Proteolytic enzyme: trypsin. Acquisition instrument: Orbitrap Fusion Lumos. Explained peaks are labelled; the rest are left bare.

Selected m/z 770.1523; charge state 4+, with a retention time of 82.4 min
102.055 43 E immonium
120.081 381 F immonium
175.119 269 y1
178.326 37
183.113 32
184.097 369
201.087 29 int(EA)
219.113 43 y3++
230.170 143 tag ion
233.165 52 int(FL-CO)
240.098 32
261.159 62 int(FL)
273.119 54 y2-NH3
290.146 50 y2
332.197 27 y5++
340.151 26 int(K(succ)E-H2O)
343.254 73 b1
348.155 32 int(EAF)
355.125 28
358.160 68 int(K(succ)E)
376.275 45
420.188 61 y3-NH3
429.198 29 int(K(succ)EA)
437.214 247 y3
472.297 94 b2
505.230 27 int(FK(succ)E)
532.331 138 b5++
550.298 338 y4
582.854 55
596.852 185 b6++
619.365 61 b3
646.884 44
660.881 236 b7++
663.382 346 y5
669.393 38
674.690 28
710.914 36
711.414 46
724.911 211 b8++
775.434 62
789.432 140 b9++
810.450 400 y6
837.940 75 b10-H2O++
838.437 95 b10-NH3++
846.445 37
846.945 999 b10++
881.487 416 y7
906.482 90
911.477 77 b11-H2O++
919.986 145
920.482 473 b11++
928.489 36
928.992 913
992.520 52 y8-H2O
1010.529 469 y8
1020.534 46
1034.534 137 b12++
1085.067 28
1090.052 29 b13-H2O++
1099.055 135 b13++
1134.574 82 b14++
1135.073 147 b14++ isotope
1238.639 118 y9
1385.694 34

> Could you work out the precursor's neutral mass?
3076.580 Da, i.e. (m/z − 1.00728) × 4.

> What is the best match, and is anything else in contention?
1) (tmt)-IEFSK(tmt)EQQEDFK(succ)EAFLLFDR | 0.90

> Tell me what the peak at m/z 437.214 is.
That peak, m/z 437.214, is y3: the last 3 residues (FDR), charge 1+.

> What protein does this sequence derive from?
Myosin light chain 1/3, skeletal muscle isoform (Myl1, P05977), residues 39 to 58.

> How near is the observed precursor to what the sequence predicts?
The theoretical value, m/z 770.1523, yields a relative error of +0.1 ppm.